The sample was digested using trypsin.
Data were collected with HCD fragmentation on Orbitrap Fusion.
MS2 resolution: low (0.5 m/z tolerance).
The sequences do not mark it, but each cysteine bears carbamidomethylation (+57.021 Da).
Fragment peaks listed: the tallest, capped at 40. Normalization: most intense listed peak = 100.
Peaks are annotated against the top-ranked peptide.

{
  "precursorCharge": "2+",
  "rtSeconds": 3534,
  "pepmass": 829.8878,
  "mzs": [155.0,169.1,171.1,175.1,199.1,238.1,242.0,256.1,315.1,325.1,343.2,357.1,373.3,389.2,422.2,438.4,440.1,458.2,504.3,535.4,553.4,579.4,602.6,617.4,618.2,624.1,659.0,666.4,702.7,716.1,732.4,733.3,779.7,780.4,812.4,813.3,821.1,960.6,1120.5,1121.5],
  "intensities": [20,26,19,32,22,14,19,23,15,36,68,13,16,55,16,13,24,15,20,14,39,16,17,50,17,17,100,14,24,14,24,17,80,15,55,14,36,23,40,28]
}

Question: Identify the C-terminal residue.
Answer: The residue is arginine (R).

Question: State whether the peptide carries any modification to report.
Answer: No.

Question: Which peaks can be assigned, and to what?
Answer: y1+ (175.1); y3+ (389.2); y4+ (504.3); y5+ (617.4); y6+ (732.4); y8+ (960.6); y9+ (1120.5); y11++ (659.0); y12++ (702.7); y14++ (779.7); b2+ (199.1); b3+ (256.1); b4+ (343.2); b5+ (440.1); b3-H2O+ (238.1); b4-H2O+ (325.1); b5-H2O+ (422.2); a2+ (171.1); a4+ (315.1); precursor-H2O++ (821.1); y5+ M+1 (618.2); y9+ M+1 (1121.5)

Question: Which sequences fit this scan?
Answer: TPGSPVCEVDLDVDR, firm, 99%

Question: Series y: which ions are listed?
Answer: y1, y3, y4, y5, y6, y8, y9, y11, y12 and y14.

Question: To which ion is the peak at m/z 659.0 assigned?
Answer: The ion at m/z 659.0 is y11++, corresponding to the last 11 residues (PVCEVDLDVDR), charge 2+.

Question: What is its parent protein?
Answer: 3'(2'),5'-bisphosphate nucleotidase CysQ (N4G62_16190, A0ABU5LV13, Sphingomonas sanguinis), residues 35 to 49 (other genes whose proteins hold it: 1).